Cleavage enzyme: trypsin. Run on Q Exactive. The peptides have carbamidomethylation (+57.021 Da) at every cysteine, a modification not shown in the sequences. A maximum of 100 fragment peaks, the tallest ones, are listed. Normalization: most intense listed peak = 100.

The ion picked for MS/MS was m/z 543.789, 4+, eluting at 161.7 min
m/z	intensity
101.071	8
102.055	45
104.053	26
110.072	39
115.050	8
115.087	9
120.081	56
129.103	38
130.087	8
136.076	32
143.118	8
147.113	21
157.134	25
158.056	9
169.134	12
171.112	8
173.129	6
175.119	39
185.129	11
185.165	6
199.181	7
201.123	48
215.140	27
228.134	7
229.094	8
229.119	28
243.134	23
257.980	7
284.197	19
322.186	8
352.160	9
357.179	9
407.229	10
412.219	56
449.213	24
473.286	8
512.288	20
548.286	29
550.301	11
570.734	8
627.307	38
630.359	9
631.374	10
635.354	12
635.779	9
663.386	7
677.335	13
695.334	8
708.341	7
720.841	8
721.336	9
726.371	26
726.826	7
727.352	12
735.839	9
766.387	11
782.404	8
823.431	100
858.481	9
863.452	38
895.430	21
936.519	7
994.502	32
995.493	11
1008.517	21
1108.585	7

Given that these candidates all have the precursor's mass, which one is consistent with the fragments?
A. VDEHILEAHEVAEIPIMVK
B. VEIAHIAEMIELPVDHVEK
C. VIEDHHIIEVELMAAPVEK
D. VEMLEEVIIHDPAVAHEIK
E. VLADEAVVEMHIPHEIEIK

VEIAHIAEMIELPVDHVEK (B). The number of matched b and y ions is 1 for A, 12 for B, 2 for C, 2 for D and 3 for E.

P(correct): 99%
Matched peaks: {"y7": 823.431, "y7 2+": 412.219, "a2": 201.123, "imm E": 102.055, "imm H": 110.072, "y5": 627.307, "b8": 863.452, "y1-H2O": 129.103, "b9": 994.502, "internal-PVDHV": 548.286, "b2": 229.119, "internal-EI-CO": 215.140, "imm M": 104.053, "y6": 726.371, "internal-IA-CO": 157.134, "internal-PVDH": 449.213, "internal-EI": 243.134, "y1": 147.113, "y4": 512.288, "b5": 550.301, "internal-IA": 185.129, "internal-VDH": 352.160, "y1-NH3": 130.087, "internal-IAH": 322.186, "y8": 936.519, "b6": 663.386}